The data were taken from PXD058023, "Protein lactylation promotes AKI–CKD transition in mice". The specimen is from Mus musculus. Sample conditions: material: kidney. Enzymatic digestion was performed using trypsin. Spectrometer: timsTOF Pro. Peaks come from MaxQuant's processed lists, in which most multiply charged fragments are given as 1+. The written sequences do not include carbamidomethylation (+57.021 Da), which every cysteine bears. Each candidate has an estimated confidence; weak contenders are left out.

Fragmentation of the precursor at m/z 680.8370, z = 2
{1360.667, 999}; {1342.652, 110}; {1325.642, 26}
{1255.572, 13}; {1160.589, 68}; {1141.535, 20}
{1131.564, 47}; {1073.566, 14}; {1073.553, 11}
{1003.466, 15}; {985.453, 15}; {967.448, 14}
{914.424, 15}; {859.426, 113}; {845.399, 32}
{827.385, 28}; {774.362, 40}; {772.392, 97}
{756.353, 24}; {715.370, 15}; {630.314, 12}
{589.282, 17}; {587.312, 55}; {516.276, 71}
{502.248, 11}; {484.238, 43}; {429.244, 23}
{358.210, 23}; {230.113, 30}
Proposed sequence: EASK[hydroxyisobutyryl]SGQASAKPN, fairly confident
Modifications: hydroxyisobutyrylation on K4 | Formula: C55H93N17O23 | Theoretical neutral mass: 1359.6630 Da | Intensity explained: 90% | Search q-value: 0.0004 | From protein: Peroxisomal bifunctional enzyme (Ehhadh, Q9DBM2) | Location: 345-357 | Protein's organism: Mus musculus | Observed mass: 1359.659 Da | Cleavage: one end was not made by the enzyme
Peak annotations:
230.113	y2 +PN
358.210	y3 +K
429.244	y4 +A
516.276	y5 +S
587.312	y6 +A
715.370	y7 +Q
772.392	y8 +G
859.426	y9 +S
1073.553	y10 +K[hydroxyisobutyryl]
1160.589	y11 +S
502.248	b4
589.282	b5 +S
774.362	b7 +GQ
845.399	b8 +A
1003.466	b10 +SA
1131.564	b11 +K
484.238	b4-H2O
756.353	b7-H2O
827.385	b8-H2O
914.424	b9-H2O
985.453	b10-H2O
1360.667	prec